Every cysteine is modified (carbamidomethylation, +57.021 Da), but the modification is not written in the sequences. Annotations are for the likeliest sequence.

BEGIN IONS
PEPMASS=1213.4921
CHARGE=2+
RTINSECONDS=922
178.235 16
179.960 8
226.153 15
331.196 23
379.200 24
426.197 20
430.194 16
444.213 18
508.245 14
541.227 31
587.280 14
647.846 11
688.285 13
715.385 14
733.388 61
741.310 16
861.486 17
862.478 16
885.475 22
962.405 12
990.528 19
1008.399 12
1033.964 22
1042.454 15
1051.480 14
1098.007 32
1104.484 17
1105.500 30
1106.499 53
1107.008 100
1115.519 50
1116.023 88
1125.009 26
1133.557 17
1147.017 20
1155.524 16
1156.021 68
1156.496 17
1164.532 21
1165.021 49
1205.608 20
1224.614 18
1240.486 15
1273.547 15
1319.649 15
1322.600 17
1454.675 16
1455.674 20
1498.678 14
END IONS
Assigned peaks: 379.200 y3; 508.245 y4; 733.388 y6; 861.486 y7; 990.528 y8; 1319.649 y11; 444.213 b4; 688.285 b6; 715.385 y6-H2O; 426.197 b4-H2O; 541.227 b5-H2O; 741.310 b7-H2O; 430.194 internal GKED
First choice: EGKEDEAS(ph)T(ph)DVDEKPKETMK
Est. probability: 90%
Modifications: phosphorylation on S8 and phosphorylation on T9
Precursor error: +2.1 ppm
Explained intensity: 23%
Species: Mus musculus
Residues whose order the peaks leave open: E1-E4, D5-E6, A7-T9, D10-D12, P15-K16, T18-K20

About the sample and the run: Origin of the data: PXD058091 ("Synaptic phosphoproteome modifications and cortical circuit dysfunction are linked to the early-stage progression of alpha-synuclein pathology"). Organism(s): Mus musculus. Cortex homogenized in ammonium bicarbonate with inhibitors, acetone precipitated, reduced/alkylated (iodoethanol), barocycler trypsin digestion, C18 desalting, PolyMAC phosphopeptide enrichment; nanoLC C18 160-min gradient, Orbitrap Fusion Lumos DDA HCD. Sample details: strain: C57; material: sensorimotor cortex homogenate; treatment: alpha-synuclein preformed fibrils; time: 3 months post-injection; extract: phosphopeptide enrichment (PolyMAC). The proteins had been digested by trypsin. Fragment spectra were generated by HCD and measured on Orbitrap Fusion Lumos.